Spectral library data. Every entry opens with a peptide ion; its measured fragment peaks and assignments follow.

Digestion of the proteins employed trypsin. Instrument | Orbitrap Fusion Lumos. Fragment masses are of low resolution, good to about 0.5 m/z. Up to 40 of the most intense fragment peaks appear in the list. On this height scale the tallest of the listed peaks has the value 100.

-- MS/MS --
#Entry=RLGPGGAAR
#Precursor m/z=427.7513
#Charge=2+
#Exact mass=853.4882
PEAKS
1) (112.10, 17)
2) (115.08, 14)
3) (116.08, 14)
4) (127.17, 6)
5) (136.10, 25)
6) (157.10, 22) "y1-H2O+"
7) (158.11, 25) "y1-NH3+"
8) (175.11, 56) "y1+"
9) (182.01, 6)
10) (225.18, 30)
11) (229.09, 14) "y2-NH3+"
12) (254.17, 6)
13) (282.38, 7)
14) (299.86, 18)
15) (324.63, 14)
16) (327.12, 6) "b3+"
17) (331.69, 8) "b8-H2O++"
18) (354.55, 30)
19) (374.48, 9)
20) (394.28, 11)
21) (396.31, 16) "a4+"
22) (418.31, 8)
23) (419.32, 100)
24) (420.29, 10)
25) (521.18, 15)
26) (528.38, 9) "y6+"
27) (538.30, 15) "b6+"
28) (555.16, 8)
29) (581.37, 16) "a7+"
30) (585.36, 46) "y7+"
31) (609.42, 46) "b7+"
32) (652.34, 29)
33) (653.44, 6)
34) (663.31, 14) "b8-NH3+"
35) (680.45, 28) "b8+"
36) (681.37, 13)
37) (697.54, 12)
38) (698.44, 44) "y8+"
39) (708.35, 8)
40) (795.45, 19)
How sure: 99%

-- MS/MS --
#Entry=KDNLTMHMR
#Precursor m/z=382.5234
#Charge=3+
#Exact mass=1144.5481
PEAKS
1) (104.06, 31) "immonium M"
2) (110.10, 51) "immonium H"
3) (112.10, 14)
4) (115.16, 10)
5) (129.11, 39)
6) (130.26, 9)
7) (156.99, 10)
8) (158.10, 10)
9) (175.18, 54) "y1+"
10) (185.06, 17)
11) (200.18, 10)
12) (202.22, 13)
13) (211.99, 14)
14) (222.19, 12) "y3++"
15) (227.12, 12) "b2-NH3+ or b4-H2O++"
16) (230.10, 28)
17) (231.10, 10)
18) (241.01, 16)
19) (244.28, 11) "b2+"
20) (269.07, 31)
21) (270.39, 10)
22) (306.20, 54) "y2+"
23) (341.08, 38) "b3-NH3+"
24) (365.31, 11)
25) (391.13, 13)
26) (394.63, 12) "y6++"
27) (426.18, 29) "y3-NH3+"
28) (443.22, 100) "y3+"
29) (444.15, 18) "y3+ isotope"
30) (451.66, 9) "y7++"
31) (453.00, 10)
32) (454.29, 10)
33) (471.10, 11) "b4+"
34) (492.03, 11)
35) (574.24, 66) "y4+"
36) (675.25, 85) "y5+"
37) (675.99, 15)
38) (703.54, 9) "b6+"
39) (788.33, 27) "y6+"
40) (913.43, 15)
How sure: 99%

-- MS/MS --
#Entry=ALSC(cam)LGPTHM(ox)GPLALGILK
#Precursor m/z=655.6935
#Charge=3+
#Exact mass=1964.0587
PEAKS
1) (105.05, 12)
2) (129.12, 35) "y1-H2O+"
3) (130.16, 22)
4) (136.12, 14)
5) (147.14, 35) "y1+"
6) (157.13, 100) "a2+"
7) (159.09, 12)
8) (183.15, 12)
9) (185.11, 54) "b2+"
10) (248.10, 35)
11) (254.17, 10) "b3-H2O+"
12) (260.19, 41) "y2+"
13) (272.24, 12) "y5++ or b3+"
14) (274.13, 13)
15) (324.18, 9)
16) (367.26, 16)
17) (420.29, 10)
18) (430.22, 23) "y4+"
19) (431.29, 10)
20) (496.04, 18)
21) (510.17, 12)
22) (527.29, 10) "b5-H2O+"
23) (543.27, 18) "y5+"
24) (567.26, 11)
25) (583.62, 14) "y11++"
26) (614.37, 9) "y6+"
27) (638.19, 11)
28) (679.46, 36)
29) (682.82, 10) "y13++"
30) (705.48, 11)
31) (711.30, 77) "y14++"
32) (736.06, 12)
33) (767.96, 25)
34) (816.00, 13)
35) (859.28, 40)
36) (859.88, 15)
37) (881.49, 14) "y9+"
38) (882.51, 23)
39) (891.51, 48)
40) (964.57, 11)
How sure: 99%

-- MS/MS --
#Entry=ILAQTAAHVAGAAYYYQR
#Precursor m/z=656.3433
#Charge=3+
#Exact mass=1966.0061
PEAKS
1) (110.06, 14) "immonium H"
2) (120.15, 12)
3) (129.12, 20)
4) (130.15, 12)
5) (136.04, 24) "immonium Y"
6) (147.20, 10)
7) (175.14, 11) "y1+"
8) (183.16, 9)
9) (197.15, 20)
10) (199.16, 100) "a2+"
11) (200.02, 23)
12) (209.18, 13) "b2-H2O+"
13) (227.16, 40) "b2+"
14) (228.19, 10)
15) (258.19, 9)
16) (276.11, 14)
17) (283.13, 9)
18) (354.15, 10)
19) (456.37, 13)
20) (466.25, 11) "y3+"
21) (480.23, 9)
22) (552.26, 12)
23) (580.18, 17)
24) (581.31, 10)
25) (629.24, 20) "y4+"
26) (630.17, 10) "y4+ isotope"
27) (632.74, 9)
28) (650.13, 28) "y11++"
29) (679.26, 20)
30) (715.25, 28)
31) (716.22, 12)
32) (771.52, 18) "y14++"
33) (792.44, 16) "y5+"
34) (793.34, 10) "y5+ isotope"
35) (800.17, 29)
36) (827.23, 19)
37) (862.04, 9) "y16-H2O++"
38) (863.30, 21) "y6+"
39) (871.33, 39) "y16++"
40) (927.84, 12) "y17++"
How sure: 99%

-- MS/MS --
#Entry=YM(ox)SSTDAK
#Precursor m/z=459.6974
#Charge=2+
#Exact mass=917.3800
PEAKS
1) (119.18, 3)
2) (129.13, 24) "y1-H2O+"
3) (130.08, 10)
4) (136.09, 100)
5) (147.12, 24) "y1+"
6) (200.13, 5) "y2-H2O+"
7) (201.11, 4)
8) (202.16, 2)
9) (218.16, 47) "y2+"
10) (219.18, 11)
11) (230.10, 75)
12) (235.19, 5)
13) (247.21, 11)
14) (265.20, 4)
15) (286.38, 5)
16) (305.86, 3)
17) (311.18, 9) "b2+"
18) (333.18, 8) "y3+"
19) (346.21, 3)
20) (348.09, 3)
21) (355.15, 4)
22) (373.27, 3)
23) (391.16, 6)
24) (397.96, 5)
25) (416.16, 6) "y4-H2O+"
26) (427.88, 6)
27) (434.20, 10) "y4+"
28) (443.16, 5)
29) (444.27, 5)
30) (477.96, 3)
31) (486.49, 2)
32) (521.35, 7) "y5+"
33) (590.37, 2) "y6-H2O+"
34) (608.27, 60) "y6+"
35) (609.15, 3) "y6+ isotope"
36) (637.16, 5)
37) (664.16, 4)
38) (673.27, 6) "a6+"
39) (691.31, 28)
40) (755.30, 21) "y7+"
How sure: 99%